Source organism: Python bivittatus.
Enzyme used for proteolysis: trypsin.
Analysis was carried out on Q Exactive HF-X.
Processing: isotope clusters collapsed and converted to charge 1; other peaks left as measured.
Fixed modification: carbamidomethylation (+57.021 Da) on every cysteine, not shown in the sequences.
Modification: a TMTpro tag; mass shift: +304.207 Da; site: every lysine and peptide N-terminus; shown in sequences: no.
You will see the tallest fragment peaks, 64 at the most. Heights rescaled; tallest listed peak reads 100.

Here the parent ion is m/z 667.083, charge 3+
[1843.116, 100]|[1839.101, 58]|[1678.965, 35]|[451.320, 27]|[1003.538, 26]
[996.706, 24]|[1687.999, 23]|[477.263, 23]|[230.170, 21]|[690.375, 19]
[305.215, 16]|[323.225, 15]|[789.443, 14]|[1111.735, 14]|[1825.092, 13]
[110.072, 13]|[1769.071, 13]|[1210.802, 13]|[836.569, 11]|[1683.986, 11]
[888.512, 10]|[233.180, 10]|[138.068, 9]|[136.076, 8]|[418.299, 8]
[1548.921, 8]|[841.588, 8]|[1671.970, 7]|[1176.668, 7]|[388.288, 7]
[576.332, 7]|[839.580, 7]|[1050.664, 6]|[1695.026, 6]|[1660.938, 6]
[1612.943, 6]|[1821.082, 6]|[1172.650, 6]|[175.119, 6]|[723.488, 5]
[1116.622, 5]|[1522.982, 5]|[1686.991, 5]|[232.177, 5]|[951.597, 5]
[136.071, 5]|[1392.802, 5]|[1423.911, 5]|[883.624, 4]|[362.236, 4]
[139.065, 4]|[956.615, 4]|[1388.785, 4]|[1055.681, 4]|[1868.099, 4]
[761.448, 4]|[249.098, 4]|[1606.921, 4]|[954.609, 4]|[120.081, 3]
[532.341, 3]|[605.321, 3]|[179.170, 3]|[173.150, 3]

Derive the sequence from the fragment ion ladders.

Precursor m/z 667.083, charge 3+, neutral mass 1998.227 Da.

y ions read from the C-terminal end; the starting point is water plus a proton (19.018):
y1 451.320: +432.302 = K(+304.21)
y2 883.624: +432.304 = K(+304.21)
y3 996.706: +113.082 = L/I
y4 1111.735: +115.029 = D
y5 1210.802: +99.067 = V
y7 1423.911: +213.109 = a gap (could be G + R, or N + V, in either order)
y8 1522.982: +99.071 = V
Gap from the last y ion to MH+: 476.25 = a gap (could be D + G, after taking off the terminal +304.21, in either order)

b ladder as read from the N-terminus, with a proton (1.007) as the base:
b1 362.236: +361.229 = G with the terminal +304.21
b2 477.263: +115.027 = D
b3 576.332: +99.069 = V
b4 690.375: +114.043 = N
b5 789.443: +99.068 = V
b6 888.512: +99.069 = V
b7 1003.538: +115.026 = D
b8 1116.622: +113.084 = L/I
b9 1548.921: +432.299 = K(+304.21)
From the last b ion to the whole peptide (MH+ - H2O): 432.30 = K(+304.21)

The matched peptide is GDVNVVDLKK, calculated mass 1998.230 Da. Caveat: nothing in these steps tells L from I.

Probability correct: 0.99
Fragment assignments: 451.32: y1+ | 883.62: y2+ | 996.71: y3+ | 1111.74: y4+ | 1210.80: y5+ | 1423.91: y7+ | 1522.98: y8+ | 362.24: b1+ | 477.26: b2+ | 576.33: b3+ | 690.38: b4+ | 789.44: b5+ | 888.51: b6+ | 1003.54: b7+ | 1116.62: b8+ | 1548.92: b9+ | 761.45: a5+ | 305.22: whole tag